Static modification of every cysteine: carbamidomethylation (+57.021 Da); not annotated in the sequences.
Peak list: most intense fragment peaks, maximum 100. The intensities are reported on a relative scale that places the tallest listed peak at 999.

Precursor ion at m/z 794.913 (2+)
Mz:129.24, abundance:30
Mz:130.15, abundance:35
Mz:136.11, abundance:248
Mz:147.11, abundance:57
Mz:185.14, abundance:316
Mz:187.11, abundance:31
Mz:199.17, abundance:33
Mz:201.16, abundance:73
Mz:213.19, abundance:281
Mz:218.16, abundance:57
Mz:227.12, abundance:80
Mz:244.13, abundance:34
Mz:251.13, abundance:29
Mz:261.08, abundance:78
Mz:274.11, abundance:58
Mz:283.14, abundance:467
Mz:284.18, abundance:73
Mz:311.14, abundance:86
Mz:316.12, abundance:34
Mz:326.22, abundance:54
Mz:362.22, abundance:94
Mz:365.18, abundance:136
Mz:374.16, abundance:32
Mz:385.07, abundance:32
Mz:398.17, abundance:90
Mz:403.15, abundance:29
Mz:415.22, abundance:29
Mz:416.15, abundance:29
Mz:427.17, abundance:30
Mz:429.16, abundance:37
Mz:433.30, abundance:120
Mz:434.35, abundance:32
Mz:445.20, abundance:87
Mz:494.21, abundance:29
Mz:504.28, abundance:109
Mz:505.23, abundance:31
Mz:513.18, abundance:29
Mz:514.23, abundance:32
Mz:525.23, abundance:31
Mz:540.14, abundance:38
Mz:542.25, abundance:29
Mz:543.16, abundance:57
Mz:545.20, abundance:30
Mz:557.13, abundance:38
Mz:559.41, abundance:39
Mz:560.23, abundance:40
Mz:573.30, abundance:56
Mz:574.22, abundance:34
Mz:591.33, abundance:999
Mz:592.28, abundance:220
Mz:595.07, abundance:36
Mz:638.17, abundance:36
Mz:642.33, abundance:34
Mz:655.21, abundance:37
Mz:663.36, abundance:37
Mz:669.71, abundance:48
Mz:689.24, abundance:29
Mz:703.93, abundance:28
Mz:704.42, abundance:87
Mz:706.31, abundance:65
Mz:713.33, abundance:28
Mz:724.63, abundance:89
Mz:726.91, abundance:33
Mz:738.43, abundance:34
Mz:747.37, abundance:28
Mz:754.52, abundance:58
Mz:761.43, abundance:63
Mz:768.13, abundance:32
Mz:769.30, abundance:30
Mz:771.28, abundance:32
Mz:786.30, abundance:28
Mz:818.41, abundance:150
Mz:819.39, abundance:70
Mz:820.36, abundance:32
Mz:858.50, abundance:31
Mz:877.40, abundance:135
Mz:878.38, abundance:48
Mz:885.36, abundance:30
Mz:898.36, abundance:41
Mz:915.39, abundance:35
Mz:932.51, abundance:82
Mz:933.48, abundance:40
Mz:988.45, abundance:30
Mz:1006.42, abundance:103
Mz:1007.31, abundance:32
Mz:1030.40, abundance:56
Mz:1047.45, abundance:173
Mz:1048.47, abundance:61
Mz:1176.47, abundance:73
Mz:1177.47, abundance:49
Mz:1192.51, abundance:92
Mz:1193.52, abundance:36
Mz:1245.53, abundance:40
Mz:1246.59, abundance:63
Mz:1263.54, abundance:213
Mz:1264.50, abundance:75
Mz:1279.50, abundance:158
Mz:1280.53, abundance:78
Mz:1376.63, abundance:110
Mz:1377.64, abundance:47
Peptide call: VILSEDNGGISAATNK 0.99
Mods: none
Formula: C66H113N19O26
Theoretical neutral mass: 1587.8104 Da
Intensity explained: 52%
Bond coverage: 14 of 15
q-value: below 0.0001
From protein: Methyltransferase type 11 (Tery_1479, Q115Q6)
Taxon: Trichodesmium erythraeum
Neutral mass: 1587.811 Da
Stretches of unproven order: V1-I2
Annotation: y1-NH3 (130.15) | y1 (147.11) | a2 (185.14) | b2 (213.19) | y2-NH3 (244.13) | y2 (261.08) | b3 (326.22) | y3 (362.22) | y4-H2O (415.22) | y4 (433.30) | y4 13C (434.35) | y5 (504.28) | y5 13C (505.23) | b5 (542.25) | y6-H2O (573.30) | y6 (591.33) | y6 13C (592.28) | y7 (704.42) | b7-NH3 (754.52) | y8 (761.43) | y9 (818.41) | y9 13C (819.39) | b9 (885.36) | y10 (932.51) | y10 13C (933.48) | y11 (1047.45) | y11 13C (1048.47) | y12 (1176.47) | y12 13C (1177.47) | y13-H2O (1245.53) | y13-NH3 (1246.59) | y13 (1263.54) | y13 13C (1264.50) | y14 (1376.63) | y14 13C (1377.64)

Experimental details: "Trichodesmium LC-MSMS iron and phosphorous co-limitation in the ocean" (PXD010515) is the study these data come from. The sample was prepared from Trichodesmium erythraeum IMS101. Recorded for this sample: strain: IMS101. For digestion, trypsin was used. The instrument was Orbitrap Fusion. Fragment m/z values are accurate only to about 0.5.